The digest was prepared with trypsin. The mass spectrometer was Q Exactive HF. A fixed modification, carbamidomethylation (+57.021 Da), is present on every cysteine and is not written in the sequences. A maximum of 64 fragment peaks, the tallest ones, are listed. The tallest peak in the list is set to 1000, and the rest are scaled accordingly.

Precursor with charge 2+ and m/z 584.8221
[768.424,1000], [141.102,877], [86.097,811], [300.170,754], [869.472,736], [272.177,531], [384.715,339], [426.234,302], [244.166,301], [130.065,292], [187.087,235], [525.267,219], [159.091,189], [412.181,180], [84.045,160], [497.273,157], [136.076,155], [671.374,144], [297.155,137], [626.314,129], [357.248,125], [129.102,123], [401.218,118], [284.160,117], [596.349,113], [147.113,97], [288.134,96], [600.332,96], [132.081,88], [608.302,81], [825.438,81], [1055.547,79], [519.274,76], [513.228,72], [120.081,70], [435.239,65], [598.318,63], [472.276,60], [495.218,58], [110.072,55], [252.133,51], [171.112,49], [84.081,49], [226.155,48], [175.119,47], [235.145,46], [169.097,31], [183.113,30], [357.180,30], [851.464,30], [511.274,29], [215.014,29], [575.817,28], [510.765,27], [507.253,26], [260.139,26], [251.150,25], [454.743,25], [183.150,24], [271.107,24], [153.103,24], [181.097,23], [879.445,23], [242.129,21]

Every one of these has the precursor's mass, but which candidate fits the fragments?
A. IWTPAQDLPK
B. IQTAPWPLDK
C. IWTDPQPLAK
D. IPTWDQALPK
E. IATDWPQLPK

Candidate A. The b and y ions that match come to 13 for A, 3 for B, 8 for C, 5 for D and 4 for E.

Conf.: near certain
Peak annotations: 84.05 = Imm-Q-NH3; 84.08 = Imm-K-NH3; 86.10 = Imm-L/I; 129.10 = y1-H2O; 141.10 = int. PA-CO; 147.11 = y1; 159.09 = Imm-W; 169.10 = int. PA; 226.16 = y2-H2O; 244.17 = y2; 260.14 = int. WT-CO; 272.18 = a2; 288.13 = int. WT; 297.16 = int. PAQ; 300.17 = b2; 357.25 = y3; 384.72 = y7++; 401.22 = b3; 412.18 = int. PAQD; 426.23 = y8-H2O++; 435.24 = y8++; 472.28 = y4; 519.27 = y9-H2O++; 525.27 = int. PAQDL; 575.82 = p-H2O++; 600.33 = y5; 671.37 = y6; 768.42 = y7; 851.46 = y8-H2O; 869.47 = y8; 1055.55 = y9